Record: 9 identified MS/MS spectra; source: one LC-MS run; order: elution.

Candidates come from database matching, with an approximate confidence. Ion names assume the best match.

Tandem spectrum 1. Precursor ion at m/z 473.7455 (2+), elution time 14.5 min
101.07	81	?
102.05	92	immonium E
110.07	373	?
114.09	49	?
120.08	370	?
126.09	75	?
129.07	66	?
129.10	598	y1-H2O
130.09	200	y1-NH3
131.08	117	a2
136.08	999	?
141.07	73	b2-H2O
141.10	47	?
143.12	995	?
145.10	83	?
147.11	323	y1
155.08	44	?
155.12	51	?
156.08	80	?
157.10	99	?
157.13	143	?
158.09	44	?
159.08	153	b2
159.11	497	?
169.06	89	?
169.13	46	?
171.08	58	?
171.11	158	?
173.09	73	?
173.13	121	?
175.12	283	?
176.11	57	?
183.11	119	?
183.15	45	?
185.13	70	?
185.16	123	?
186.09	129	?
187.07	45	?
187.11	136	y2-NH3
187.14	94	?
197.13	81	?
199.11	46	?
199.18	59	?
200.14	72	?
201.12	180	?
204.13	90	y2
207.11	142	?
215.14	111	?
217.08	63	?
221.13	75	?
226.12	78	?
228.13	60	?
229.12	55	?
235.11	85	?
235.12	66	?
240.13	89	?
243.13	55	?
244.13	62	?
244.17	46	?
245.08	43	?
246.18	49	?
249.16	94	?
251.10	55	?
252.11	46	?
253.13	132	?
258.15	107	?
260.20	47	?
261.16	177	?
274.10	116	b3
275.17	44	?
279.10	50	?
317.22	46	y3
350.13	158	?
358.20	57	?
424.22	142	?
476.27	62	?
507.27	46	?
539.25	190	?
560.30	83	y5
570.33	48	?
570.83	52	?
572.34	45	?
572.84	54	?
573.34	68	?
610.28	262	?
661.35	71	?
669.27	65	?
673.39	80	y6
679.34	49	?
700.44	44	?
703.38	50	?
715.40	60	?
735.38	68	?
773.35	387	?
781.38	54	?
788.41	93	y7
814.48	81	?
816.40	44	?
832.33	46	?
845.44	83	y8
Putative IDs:
1) TGDIENIGK, strong
Modified residues: none | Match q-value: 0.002 | Measured neutral mass: 945.476 Da

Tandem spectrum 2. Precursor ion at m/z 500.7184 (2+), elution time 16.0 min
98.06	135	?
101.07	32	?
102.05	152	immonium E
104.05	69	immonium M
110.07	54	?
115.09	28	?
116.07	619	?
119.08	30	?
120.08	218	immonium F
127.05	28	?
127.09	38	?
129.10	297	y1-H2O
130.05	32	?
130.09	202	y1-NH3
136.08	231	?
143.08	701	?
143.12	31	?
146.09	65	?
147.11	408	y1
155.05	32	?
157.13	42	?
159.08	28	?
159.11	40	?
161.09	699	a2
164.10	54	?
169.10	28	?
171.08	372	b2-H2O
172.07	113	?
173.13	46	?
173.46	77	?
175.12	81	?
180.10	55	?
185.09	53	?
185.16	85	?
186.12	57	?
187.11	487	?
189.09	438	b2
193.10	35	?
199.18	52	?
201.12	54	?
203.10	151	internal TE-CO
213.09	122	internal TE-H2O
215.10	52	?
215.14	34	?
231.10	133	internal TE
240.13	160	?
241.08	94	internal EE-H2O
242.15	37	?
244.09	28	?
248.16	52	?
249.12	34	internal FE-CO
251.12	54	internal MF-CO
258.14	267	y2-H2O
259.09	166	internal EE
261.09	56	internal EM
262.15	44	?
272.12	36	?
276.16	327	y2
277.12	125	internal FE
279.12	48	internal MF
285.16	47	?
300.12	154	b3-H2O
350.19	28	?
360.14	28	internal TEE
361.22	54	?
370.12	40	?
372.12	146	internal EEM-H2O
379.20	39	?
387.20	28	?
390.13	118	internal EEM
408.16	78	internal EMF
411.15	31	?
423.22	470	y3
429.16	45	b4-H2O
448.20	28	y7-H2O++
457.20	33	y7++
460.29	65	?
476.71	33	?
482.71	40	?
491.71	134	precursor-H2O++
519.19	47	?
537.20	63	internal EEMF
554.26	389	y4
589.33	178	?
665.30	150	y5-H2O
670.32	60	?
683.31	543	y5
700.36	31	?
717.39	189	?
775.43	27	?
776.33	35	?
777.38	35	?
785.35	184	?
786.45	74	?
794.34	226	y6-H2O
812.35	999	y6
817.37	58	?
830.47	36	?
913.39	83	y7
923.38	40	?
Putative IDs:
1) STEEMFEK, very strong
Modified residues: none | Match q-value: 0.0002 | Measured neutral mass: 999.422 Da
Probable second peptide in the scan: GNIQEVVSR, 2+, precursor 501.27. Ions: b2 172.07, y1 175.12, y2 262.15, b3 285.16, y3 361.22, y4 460.29, y5 589.33, y6 717.39, y7 830.47

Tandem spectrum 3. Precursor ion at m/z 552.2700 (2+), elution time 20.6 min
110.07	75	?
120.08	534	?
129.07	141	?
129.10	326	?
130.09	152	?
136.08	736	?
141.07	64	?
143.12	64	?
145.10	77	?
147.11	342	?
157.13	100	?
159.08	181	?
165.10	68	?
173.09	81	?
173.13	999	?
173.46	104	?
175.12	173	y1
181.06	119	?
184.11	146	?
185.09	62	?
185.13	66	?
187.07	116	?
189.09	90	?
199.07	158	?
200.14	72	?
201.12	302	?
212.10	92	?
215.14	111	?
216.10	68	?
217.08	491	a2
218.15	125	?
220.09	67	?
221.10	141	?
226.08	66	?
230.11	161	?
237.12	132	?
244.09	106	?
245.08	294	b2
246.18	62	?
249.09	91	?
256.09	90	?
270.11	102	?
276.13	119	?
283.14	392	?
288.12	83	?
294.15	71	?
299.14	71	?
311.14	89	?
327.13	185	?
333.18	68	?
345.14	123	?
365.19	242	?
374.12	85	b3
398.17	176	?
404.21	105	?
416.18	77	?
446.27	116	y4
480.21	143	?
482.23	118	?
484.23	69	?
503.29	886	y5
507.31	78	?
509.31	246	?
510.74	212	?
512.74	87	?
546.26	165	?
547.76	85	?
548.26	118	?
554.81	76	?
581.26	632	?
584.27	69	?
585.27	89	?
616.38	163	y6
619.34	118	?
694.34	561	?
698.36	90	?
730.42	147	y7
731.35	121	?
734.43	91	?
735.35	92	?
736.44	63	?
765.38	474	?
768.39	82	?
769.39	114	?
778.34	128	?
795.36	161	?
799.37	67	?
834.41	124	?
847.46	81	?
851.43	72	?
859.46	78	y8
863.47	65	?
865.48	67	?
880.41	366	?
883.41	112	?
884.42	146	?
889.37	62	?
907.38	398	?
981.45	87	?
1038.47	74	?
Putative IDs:
1) DEENIGGTLR, strong
Modified residues: none | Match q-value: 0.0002 | Measured neutral mass: 1102.525 Da

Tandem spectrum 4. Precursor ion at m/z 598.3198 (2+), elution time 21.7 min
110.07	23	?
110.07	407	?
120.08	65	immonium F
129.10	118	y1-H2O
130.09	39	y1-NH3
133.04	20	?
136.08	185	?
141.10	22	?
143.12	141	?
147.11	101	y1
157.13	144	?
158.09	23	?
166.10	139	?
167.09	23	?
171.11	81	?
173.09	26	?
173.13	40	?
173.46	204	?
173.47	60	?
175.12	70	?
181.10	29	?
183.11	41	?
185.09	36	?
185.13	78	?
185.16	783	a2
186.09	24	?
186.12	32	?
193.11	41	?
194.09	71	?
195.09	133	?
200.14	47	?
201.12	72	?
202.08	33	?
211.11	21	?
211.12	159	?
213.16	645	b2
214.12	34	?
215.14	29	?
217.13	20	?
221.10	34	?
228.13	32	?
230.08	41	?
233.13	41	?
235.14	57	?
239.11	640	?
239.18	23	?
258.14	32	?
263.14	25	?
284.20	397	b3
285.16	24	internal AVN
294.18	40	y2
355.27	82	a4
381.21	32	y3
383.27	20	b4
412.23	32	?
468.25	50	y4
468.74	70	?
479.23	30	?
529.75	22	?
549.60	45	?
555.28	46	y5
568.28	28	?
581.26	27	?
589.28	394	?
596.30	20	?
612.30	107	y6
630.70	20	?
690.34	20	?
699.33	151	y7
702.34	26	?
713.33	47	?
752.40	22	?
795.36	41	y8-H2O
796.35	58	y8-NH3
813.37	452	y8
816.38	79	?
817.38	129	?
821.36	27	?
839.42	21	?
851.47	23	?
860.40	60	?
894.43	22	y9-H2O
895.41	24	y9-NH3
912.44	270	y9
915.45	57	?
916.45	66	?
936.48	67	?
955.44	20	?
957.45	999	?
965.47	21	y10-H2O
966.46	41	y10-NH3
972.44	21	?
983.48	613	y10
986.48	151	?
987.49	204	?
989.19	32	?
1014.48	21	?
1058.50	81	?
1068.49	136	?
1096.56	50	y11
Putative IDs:
1) VLAVNSGSSSFK, very strong
Modified residues: none | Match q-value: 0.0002 | Measured neutral mass: 1194.625 Da

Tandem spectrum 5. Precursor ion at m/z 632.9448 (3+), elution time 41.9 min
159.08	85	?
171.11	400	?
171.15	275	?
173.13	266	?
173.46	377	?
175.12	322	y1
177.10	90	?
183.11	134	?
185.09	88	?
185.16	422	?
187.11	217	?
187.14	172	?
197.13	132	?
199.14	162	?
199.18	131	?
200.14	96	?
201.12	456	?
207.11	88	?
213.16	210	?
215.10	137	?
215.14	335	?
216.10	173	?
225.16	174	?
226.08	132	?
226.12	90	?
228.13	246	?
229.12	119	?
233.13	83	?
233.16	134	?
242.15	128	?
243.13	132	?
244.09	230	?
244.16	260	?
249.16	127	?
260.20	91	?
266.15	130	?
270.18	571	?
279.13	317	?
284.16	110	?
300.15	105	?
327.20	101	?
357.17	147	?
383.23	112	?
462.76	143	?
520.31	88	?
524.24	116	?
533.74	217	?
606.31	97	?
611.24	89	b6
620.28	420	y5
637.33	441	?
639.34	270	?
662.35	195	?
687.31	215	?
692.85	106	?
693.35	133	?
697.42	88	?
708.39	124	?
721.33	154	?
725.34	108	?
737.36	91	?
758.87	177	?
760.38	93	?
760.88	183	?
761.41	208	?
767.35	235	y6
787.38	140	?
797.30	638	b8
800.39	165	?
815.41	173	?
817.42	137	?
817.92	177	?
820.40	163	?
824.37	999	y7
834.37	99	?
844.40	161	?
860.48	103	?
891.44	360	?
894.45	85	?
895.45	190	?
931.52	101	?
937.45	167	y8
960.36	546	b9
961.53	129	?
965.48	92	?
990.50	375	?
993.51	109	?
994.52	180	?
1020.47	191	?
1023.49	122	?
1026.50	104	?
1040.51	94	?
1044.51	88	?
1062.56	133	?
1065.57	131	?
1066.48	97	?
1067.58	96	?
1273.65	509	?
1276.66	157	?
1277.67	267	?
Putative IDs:
1) AHGESEGEYIGFGC(cam)LDR, strong
Modified residues: carbamidomethylation on C14 | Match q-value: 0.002 | Measured neutral mass: 1895.813 Da

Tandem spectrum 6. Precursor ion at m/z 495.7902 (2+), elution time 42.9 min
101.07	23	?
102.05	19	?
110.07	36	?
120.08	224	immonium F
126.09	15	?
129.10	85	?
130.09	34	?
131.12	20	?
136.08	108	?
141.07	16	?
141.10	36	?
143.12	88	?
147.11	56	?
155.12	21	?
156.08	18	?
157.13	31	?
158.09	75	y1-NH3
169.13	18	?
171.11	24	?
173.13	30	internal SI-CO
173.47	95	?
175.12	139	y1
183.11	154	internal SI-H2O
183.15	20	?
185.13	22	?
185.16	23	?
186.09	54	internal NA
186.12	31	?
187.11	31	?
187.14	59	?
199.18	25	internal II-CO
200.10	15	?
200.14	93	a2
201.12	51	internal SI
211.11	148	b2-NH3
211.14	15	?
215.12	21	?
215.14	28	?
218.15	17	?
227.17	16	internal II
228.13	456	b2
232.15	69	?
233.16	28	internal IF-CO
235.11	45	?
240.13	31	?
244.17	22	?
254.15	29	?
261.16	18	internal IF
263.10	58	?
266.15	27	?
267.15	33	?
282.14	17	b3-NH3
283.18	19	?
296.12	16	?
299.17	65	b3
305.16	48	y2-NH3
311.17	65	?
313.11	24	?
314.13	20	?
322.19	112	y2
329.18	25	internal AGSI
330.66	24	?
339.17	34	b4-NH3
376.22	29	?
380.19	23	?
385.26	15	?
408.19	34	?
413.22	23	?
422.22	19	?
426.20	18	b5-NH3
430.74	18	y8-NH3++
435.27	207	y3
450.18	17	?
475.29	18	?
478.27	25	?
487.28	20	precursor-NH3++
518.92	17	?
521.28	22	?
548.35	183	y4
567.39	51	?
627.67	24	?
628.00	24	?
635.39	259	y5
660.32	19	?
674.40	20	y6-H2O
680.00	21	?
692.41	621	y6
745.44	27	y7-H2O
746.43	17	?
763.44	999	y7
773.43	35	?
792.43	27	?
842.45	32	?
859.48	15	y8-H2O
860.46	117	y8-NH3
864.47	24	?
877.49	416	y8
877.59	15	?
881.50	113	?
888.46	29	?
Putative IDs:
1) INAGSIIFR, very strong
Modified residues: none | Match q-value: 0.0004 | Measured neutral mass: 989.566 Da

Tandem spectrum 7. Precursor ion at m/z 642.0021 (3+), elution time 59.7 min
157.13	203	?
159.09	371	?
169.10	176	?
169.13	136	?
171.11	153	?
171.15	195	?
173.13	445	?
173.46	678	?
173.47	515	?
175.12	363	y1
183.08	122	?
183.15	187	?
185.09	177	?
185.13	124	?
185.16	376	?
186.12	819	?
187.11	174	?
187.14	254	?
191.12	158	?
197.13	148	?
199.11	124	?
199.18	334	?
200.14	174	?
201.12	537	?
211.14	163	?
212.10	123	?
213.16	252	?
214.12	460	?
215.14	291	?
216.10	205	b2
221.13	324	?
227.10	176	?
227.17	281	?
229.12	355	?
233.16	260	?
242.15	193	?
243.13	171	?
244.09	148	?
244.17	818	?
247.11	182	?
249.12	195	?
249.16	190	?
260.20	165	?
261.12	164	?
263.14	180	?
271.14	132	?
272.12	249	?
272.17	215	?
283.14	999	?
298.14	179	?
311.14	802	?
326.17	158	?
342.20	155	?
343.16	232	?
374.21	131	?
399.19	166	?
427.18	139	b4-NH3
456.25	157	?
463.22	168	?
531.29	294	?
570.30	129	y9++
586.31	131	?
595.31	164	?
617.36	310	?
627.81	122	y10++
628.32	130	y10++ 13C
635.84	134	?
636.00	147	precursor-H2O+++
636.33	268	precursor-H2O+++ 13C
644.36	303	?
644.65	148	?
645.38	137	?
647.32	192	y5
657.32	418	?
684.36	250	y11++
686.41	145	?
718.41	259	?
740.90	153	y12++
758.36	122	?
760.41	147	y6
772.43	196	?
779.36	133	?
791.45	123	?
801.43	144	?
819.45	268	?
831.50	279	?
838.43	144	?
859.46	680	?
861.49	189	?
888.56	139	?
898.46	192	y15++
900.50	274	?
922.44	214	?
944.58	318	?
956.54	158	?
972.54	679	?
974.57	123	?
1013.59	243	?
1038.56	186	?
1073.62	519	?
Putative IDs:
1) QSDLLLDIEHLHTAYR, strong
Modified residues: none | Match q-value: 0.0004 | Measured neutral mass: 1922.984 Da

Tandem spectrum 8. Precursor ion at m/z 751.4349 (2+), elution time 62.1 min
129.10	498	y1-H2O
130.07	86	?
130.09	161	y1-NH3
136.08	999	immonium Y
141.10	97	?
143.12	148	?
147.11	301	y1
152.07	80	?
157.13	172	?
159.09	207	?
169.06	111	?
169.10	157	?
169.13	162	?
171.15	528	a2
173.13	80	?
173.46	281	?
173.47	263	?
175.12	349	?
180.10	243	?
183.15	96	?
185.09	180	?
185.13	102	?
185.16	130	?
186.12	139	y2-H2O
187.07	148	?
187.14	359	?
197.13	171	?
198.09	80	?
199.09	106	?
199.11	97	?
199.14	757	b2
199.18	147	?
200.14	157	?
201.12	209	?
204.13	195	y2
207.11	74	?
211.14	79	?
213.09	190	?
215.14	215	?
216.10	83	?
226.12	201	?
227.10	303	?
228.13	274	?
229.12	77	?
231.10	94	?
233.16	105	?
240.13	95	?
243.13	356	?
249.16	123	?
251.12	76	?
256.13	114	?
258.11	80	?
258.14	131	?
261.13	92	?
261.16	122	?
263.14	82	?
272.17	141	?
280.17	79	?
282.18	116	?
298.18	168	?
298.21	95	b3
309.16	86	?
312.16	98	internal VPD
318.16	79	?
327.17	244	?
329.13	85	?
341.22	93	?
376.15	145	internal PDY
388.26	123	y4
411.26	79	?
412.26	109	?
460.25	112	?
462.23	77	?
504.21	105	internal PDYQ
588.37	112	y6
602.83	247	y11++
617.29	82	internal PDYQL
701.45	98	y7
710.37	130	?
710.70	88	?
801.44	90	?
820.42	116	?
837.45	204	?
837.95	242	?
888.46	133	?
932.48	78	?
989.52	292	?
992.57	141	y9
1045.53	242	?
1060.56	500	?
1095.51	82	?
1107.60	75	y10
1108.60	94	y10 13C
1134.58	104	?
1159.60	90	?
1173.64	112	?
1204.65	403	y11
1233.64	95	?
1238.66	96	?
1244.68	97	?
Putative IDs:
1) VVVPDYQLSLAIGK, very strong
Modified residues: none | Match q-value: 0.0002 | Measured neutral mass: 1500.855 Da
Probable second peptide in the scan: TGPAIATSLIDLGDR, 2+, precursor 750.41. Ions: y1 175.12, b3 256.13, b4 327.17, y4 460.25, y7 801.44, y9 989.52, y10 1060.56, y11 1173.64, y12 1244.68

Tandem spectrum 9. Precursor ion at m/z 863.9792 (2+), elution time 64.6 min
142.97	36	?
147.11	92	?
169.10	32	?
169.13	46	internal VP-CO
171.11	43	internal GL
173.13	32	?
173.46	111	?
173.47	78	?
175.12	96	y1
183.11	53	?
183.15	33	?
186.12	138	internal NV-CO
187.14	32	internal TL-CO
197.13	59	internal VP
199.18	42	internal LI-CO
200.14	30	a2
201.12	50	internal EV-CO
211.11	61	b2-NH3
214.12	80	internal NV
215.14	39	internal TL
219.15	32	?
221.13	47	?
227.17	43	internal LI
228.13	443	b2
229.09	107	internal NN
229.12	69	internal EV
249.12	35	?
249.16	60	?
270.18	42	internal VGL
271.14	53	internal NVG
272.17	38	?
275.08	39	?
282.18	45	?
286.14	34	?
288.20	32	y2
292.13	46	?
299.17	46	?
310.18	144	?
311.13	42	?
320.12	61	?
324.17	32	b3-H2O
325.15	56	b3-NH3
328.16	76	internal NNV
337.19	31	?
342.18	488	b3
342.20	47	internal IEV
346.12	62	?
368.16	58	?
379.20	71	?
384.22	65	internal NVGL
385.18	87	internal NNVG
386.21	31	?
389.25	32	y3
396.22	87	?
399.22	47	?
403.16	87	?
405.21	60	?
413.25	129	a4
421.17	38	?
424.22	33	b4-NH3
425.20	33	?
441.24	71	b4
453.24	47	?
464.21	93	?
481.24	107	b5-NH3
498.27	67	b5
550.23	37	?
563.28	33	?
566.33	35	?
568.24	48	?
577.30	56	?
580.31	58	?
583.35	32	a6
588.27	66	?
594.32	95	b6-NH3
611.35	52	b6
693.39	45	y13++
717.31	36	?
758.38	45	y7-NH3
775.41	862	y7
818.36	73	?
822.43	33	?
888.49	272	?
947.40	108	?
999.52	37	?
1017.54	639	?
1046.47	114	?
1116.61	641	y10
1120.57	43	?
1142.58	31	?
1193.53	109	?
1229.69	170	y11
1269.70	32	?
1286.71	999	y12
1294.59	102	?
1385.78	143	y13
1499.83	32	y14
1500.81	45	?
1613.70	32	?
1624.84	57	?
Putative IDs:
1) INNVGLIEVPMGTTLR, very strong
Modified residues: none | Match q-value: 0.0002 | Measured neutral mass: 1725.944 Da

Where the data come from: Protease used: trypsin. Recorded with HCD fragmentation (instrument: Orbitrap Fusion).